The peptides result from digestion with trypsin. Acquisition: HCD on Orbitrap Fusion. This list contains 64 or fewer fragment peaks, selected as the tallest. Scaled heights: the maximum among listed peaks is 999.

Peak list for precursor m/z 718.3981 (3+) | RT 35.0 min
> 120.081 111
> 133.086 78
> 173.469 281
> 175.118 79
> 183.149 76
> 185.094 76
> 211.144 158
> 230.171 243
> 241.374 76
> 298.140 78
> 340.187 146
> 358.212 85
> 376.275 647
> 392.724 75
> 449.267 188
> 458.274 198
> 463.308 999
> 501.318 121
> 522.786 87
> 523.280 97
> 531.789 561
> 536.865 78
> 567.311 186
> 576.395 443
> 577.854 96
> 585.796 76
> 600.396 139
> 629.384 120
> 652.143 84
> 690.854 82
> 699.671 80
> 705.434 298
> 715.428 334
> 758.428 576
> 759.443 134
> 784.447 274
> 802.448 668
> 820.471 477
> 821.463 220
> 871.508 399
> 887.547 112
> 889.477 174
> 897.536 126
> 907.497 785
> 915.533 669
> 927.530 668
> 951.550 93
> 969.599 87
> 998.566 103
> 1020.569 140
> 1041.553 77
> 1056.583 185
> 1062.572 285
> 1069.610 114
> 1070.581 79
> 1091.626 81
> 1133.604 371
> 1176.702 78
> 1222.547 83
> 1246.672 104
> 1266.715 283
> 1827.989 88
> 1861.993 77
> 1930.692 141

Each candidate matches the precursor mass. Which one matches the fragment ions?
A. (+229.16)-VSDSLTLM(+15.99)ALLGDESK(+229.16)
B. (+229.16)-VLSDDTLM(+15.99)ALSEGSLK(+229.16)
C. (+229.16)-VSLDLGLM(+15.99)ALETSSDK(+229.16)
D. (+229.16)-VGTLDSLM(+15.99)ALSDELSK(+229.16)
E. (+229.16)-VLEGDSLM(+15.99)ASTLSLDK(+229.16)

Candidate D. For the b and y ions, the match counts are 2 for A, 2 for B, 1 for C, 15 for D and 1 for E.

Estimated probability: 99%
Annotation: intact tag (230.171); y1 (376.275); y2 (463.308); y3 (576.395); b4 (600.396); y4 (705.434); b5 (715.428); b6-H2O (784.447); b6 (802.448); y5 (820.471); y6-H2O (889.477); b7-H2O (897.536); y6 (907.497); b7 (915.533); b8-CH4SO (998.566); y7 (1020.569); b8 (1062.572); b9-CH4SO (1069.610); y8 (1091.626); b9 (1133.604); b10 (1246.672)